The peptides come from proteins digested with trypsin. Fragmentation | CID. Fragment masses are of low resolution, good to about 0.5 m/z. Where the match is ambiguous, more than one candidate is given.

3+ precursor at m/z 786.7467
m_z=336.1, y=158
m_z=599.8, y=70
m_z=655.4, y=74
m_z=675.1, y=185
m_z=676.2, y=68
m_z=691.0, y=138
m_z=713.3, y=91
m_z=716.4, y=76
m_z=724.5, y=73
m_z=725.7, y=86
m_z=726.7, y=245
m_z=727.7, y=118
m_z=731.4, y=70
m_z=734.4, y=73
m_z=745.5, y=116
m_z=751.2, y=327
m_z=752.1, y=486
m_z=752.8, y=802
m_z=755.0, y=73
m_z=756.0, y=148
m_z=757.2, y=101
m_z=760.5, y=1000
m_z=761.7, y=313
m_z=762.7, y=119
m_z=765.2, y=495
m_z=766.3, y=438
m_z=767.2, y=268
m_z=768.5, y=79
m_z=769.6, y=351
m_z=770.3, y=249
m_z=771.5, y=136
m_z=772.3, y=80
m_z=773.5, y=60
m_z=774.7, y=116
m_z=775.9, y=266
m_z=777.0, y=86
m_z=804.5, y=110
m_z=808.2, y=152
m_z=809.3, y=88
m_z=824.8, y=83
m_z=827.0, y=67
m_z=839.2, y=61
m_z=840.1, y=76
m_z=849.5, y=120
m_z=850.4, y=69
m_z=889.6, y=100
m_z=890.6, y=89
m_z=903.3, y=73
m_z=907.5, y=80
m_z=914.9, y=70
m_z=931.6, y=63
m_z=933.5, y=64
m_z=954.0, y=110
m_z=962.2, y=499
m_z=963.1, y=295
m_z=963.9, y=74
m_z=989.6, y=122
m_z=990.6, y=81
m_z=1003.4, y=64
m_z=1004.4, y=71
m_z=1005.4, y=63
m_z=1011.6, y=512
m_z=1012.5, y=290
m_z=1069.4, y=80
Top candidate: [Carbamidomethyl]-RLAPITSDPTEAAAVGAVEASFK
Estimated confidence: low
Close rivals: RLAPITSDPTE[Carbamidomethyl]AAAVGAVEASFK - very low
Labelled peaks for the leading candidate: {"y_7": 751.2, "b_15^2": 775.9, "b_14^2": 726.7, "y_8": 808.2, "b_13^2": 691.0, "b_20^2": 989.6, "b_16^2": 804.5, "b_19^2": 954.0, "b_18^2": 889.6, "y_8 isotope": 809.3, "y_9": 907.5, "a_7": 768.5, "b_17^2": 840.1, "b_12^2": 655.4, "y_7-NH3": 734.4, "y_15^2": 724.5}